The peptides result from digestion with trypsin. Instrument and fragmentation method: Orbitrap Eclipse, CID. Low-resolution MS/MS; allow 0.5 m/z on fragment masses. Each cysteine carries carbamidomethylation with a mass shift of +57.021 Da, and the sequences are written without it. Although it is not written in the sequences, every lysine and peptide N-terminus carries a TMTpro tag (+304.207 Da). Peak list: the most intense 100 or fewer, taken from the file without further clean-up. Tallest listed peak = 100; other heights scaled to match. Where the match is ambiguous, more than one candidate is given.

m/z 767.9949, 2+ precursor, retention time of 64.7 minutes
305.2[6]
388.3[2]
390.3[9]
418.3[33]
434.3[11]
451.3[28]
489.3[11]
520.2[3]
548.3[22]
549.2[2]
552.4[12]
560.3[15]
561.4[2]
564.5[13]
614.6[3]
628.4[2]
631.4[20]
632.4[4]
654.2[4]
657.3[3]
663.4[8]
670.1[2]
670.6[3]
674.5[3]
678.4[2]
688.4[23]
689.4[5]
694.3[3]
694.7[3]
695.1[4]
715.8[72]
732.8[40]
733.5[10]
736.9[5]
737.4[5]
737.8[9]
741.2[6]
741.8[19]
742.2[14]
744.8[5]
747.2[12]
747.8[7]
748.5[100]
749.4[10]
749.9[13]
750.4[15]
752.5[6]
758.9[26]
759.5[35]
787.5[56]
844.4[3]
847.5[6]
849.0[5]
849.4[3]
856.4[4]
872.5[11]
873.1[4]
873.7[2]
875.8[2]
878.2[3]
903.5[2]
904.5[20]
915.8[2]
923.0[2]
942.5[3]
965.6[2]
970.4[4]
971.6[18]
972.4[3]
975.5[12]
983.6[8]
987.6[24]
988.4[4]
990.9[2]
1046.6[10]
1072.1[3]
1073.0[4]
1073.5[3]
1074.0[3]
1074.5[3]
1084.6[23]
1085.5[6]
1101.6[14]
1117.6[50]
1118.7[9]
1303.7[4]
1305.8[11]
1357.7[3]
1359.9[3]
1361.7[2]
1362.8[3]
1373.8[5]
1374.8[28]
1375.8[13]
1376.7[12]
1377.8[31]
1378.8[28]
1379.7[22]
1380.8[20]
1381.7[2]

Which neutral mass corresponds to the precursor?
Computed: 1533.975 Da. Method: (m/z − 1.00728) × 2.

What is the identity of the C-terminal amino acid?
Lysine, written K.

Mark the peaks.
  390.3 a(1)
  418.3 b(1)
  434.3 y(1)-NH3
  451.3 y(1)
  489.3 b(2)
  552.4 y(2)
  560.3 b(3)
  561.4 b(3) isotope
  631.4 b(4)
  632.4 b(4) isotope
  688.4 b(5)
  689.4 b(5) isotope
  748.5 y(4)
  749.4 y(4) isotope
  758.9 prec-H2O++
  787.5 b(6)
  847.5 y(5)
  904.5 y(6)
  965.6 b(8)-H2O
  975.5 y(7)
  983.6 b(8)
  1046.6 y(8)
  1084.6 b(9)
  1085.5 b(9) isotope
  1117.6 y(9)
  1118.7 y(9) isotope

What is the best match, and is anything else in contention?
IAAAGVPVTK [confident]

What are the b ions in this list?
b1, b2, b3, b4, b5, b6, b8 and b9.

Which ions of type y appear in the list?
y1, y2, y4, y5, y6, y7, y8 and y9.

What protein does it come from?
Bifunctional purine biosynthesis protein PurH (purH, A0A291QEP5), residues 47 to 56.